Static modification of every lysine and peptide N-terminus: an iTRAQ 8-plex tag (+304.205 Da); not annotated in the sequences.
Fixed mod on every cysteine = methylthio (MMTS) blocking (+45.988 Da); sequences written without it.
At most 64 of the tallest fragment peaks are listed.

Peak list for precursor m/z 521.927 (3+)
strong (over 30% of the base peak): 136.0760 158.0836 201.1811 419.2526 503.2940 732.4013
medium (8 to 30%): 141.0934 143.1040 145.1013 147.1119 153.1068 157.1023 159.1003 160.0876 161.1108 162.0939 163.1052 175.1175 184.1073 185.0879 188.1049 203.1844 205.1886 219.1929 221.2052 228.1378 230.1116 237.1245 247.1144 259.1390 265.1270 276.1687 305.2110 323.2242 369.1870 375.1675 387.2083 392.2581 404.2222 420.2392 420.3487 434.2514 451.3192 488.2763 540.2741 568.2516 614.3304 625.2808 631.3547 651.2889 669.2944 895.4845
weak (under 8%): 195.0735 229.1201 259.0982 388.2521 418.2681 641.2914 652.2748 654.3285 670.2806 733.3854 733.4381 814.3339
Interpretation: NCTYTQVQTR (90%)
Modified residues: only the fixed ones
Backbone bonds with an ion: 9 of 9
Precursor neutral mass: 1562.759 Da
Interpreted peaks:
imm Y	136.08
b1	419.25
y4	503.29
y6	732.40
y1	175.12
y5	631.35
b3	669.29
y3	404.22
b3-H2O	651.29
y2	276.17
b2	568.25
TQ internal	230.11
y5-NH3	614.33
whole tag	305.21
y2-NH3	259.14
b3-NH3	652.27

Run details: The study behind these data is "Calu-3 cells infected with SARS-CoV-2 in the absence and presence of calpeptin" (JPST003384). The sample analysed here came from Homo sapiens. Protein cleavage by trypsin. MS used: TripleTOF 5600.